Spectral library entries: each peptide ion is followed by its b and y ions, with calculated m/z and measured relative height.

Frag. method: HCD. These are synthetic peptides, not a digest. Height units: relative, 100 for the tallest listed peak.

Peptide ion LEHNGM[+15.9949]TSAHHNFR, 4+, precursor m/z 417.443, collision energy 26
(485.236, 100) [y8 2+] (434.712, 88) [y7 2+]
(573.289, 71) [y4] (287.148, 65) [y4 2+]
(355.678, 52) [y5 2+] (436.230, 47) [y3]
(518.560, 35) [y13 3+] (644.286, 31) [y11 2+]
(391.196, 30) [y6 2+] (475.546, 20) [y12 3+]
(551.257, 18) [b5] (322.187, 14) [y2]
(380.193, 13) [b3] (587.265, 11) [y10 2+]
(175.119, 10) [y1] (243.134, 10) [b2]
(479.208, 10) [b9 2+] (710.348, 6) [y5]
(558.754, 5) [y9 2+] (349.650, 4) [b6 2+]
(781.385, 4) [y6]

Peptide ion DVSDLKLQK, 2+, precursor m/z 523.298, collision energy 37
(831.493, 100) [y7] (215.103, 58) [b2]
(388.255, 38) [y3] (629.434, 38) [y5]
(516.350, 27) [y4] (147.113, 23) [y1]
(416.250, 23) [y7 2+] (744.461, 23) [y6]
(275.171, 12) [y2] (417.162, 12) [b4]
(315.221, 8) [y5 2+] (771.425, 8) [b7]
(302.135, 4) [b3] (372.734, 4) [y6 2+]
(465.785, 4) [y8 2+]

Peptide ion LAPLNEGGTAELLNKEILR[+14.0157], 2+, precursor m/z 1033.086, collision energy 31
(941.026, 100) [y17 2+] (1427.822, 15) [y13]
(835.957, 14) [y15 2+] (1212.731, 8) [y10]
(976.544, 7) [y18 2+] (1012.651, 7) [y8]
(1141.694, 7) [y9] (899.567, 6) [y7]
(786.483, 5) [y6] (1370.800, 5) [y12]
(1556.864, 5) [y14] (1670.907, 5) [y15]
(1313.779, 4) [y11] (189.135, 3) [y1]
(282.181, 3) [b3] (544.345, 3) [y4]
(714.414, 3) [y13 2+] (778.936, 3) [y14 2+]
(892.499, 3) [y16 2+] (415.303, 2) [y3]
(672.440, 2) [y5] (1783.991, 1) [y16]

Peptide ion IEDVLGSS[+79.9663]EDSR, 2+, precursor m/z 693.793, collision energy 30
(358.161, 100) [b3] (817.272, 65) [y7]
(930.356, 48) [y8] (243.134, 46) [b2]
(457.229, 35) [b4] (262.151, 24) [y2]
(1144.452, 22) [y10] (506.221, 12) [y4]
(1029.425, 9) [y9] (570.313, 8) [b5]
(673.219, 8) [y5] (760.251, 7) [y6]
(175.119, 6) [y1] (465.682, 5) [y8 2+]
(377.178, 4) [y3]

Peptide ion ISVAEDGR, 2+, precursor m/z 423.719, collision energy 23
(646.315, 100) [y6] (733.348, 92) [y7]
(547.247, 90) [y5] (201.123, 52) [b2]
(476.210, 27) [y4] (323.661, 24) [y6 2+]
(232.140, 10) [y2] (347.167, 8) [y3]
(300.192, 6) [b3] (371.229, 5) [b4]
(367.177, 4) [y7 2+]

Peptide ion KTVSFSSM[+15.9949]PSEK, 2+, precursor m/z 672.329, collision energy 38
(460.240, 100) [y4] (1015.440, 19) [y9]
(781.340, 14) [y7] (147.113, 12) [y1]
(230.150, 12) [b2] (363.187, 11) [y3]
(1114.509, 11) [y10] (276.155, 9) [y2]
(928.408, 9) [y8] (694.308, 7) [y6]
(607.276, 6) [y5] (1215.556, 6) [y11]
(329.218, 5) [b3] (884.418, 5) [b8]
(563.319, 4) [b5] (416.250, 2) [b4]
(737.383, 1) [b7]

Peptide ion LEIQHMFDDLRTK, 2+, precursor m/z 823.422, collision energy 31
(517.346, 100) [y4] (243.134, 74) [b2]
(1162.567, 72) [y9] (1025.508, 67) [y8]
(702.359, 56) [y11 2+] (894.468, 56) [y7]
(581.787, 47) [y9 2+] (621.336, 31) [b5]
(632.373, 30) [y5] (1129.498, 30) [b9]
(752.376, 24) [b6] (356.218, 19) [b3]
(747.400, 18) [y6] (645.817, 17) [y10 2+]
(1290.626, 16) [y10] (766.880, 15) [y12 2+]
(699.845, 11) [b11 2+] (1014.471, 11) [b8]
(484.277, 10) [b4] (404.262, 7) [y3]
(750.369, 7) [b12 2+] (899.444, 6) [b7]
(1403.710, 5) [y11] (248.160, 4) [y2]
(147.113, 2) [y1] (1242.582, 2) [b10]
(513.258, 1) [y8 2+]